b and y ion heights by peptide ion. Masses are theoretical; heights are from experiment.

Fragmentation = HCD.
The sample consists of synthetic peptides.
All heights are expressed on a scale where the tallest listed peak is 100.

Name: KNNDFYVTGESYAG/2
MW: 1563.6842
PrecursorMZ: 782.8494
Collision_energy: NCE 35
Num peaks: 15
147.076 59 y2
243.145 15 b2
310.140 26 y3
357.188 14 b3
397.172 9 y4
441.211 7 b7(2+)
472.215 73 b4
491.735 13 b8(2+)
583.236 6 y6
619.283 54 b5
881.415 100 b7
982.463 38 b8
1039.484 15 b9
1168.527 20 b10
1255.559 19 b11

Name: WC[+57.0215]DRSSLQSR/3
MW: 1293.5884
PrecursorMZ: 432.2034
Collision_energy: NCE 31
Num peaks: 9
175.119 7 y1
262.151 5 y2
390.210 9 y3
417.233 12 y7(2+)
474.746 16 y8(2+)
503.294 4 y4
554.762 100 y9(2+)
590.326 4 y5
677.358 7 y6

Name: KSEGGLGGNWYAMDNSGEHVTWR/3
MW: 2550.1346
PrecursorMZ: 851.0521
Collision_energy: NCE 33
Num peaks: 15
175.119 100 y1
462.246 52 y3
486.238 20 y8(2+)
561.314 35 y4
600.773 16 y10(2+)
629.325 16 b7
698.373 44 y5
800.390 54 b9
884.437 43 y7
971.469 34 y8
986.469 52 b10
1085.512 33 y9
1200.539 31 y10
1331.580 31 y11
1402.617 22 y12

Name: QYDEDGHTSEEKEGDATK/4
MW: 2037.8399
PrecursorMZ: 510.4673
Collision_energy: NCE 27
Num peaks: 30
147.113 9 y1
246.127 2 y5(2+)
248.160 4 y2
292.129 2 b2
319.198 13 y3
374.695 5 y7(2+)
423.157 1 b7(2+)
434.225 1 y4
439.217 16 y8(2+)
444.541 6 y12(3+)
463.548 35 y13(3+)
491.246 11 y5
501.890 40 y14(3+)
503.738 2 y9(2+)
544.904 23 y15(3+)
547.254 7 y10(2+)
583.247 100 y16(3+)
597.778 23 y11(2+)
620.289 17 y6
631.585 5 b17(3+)
637.601 13 y17(3+)
646.239 1 b11(2+)
651.226 2 b5
666.307 3 y12(2+)
694.818 6 y13(2+)
748.384 2 y7
752.332 14 y14(2+)
816.853 2 y15(2+)
874.366 3 y16(2+)
877.426 2 y8

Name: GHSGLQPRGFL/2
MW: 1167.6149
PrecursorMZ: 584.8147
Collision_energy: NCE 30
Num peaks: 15
132.102 2 y1
195.088 100 b2
282.120 20 b3
339.141 5 b4
417.222 1 b8(2+)
445.733 1 b9(2+)
452.225 8 b5
519.267 6 b10(2+)
556.304 14 y10(2+)
580.284 11 b6
589.346 27 y5
717.404 15 y6
830.488 12 y7
887.510 42 y8
974.542 99 y9

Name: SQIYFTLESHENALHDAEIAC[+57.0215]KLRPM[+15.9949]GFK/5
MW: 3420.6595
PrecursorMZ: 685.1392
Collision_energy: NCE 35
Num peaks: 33
147.113 11 y1
176.105 3 y3(2+)
216.098 100 b2
294.181 3 y2
329.182 14 b3
351.203 3 y3
492.245 1 b4
551.281 1 y14(3+)
576.804 2 y9(2+)
595.291 7 y5
596.968 6 y15(3+)
612.323 4 y10(2+)
668.865 4 y11(2+)
696.356 2 y18(3+)
733.386 7 y12(2+)
751.392 4 y6
768.905 5 y13(2+)
785.056 5 y20(3+)
814.067 5 y21(3+)
817.396 2 b14(2+)
826.418 9 y14(2+)
857.081 6 y22(3+)
864.476 5 y7
894.776 4 y23(3+)
894.948 5 y15(2+)
928.458 7 y24(3+)
951.490 2 y16(2+)
977.481 6 y25(3+)
1044.030 4 y18(2+)
1108.551 3 y19(2+)
1152.602 3 y9
1223.639 4 y10
1285.118 2 y22(2+)

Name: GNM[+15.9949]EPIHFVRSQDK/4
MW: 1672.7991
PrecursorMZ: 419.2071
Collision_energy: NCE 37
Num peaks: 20
147.113 64 y1
172.072 19 b2
239.119 4 y4(2+)
262.140 13 y2
317.169 5 y5(2+)
319.107 3 b3
339.514 11 y8(3+)
366.704 22 y6(2+)
390.198 5 y3
409.560 12 y10(3+)
440.238 68 y7(2+)
477.230 12 y4
508.767 100 y8(2+)
565.309 14 y9(2+)
613.836 9 y10(2+)
633.331 17 y5
732.400 35 y6
879.468 57 y7
1016.527 15 y8
1129.611 3 y9

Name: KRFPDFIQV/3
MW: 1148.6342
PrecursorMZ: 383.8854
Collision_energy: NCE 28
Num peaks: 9
118.086 69 y1
285.203 9 b2
322.679 29 b5(2+)
396.214 85 b6(2+)
452.756 57 b7(2+)
516.785 9 b8(2+)
644.352 57 b5
791.420 100 b6
904.504 18 b7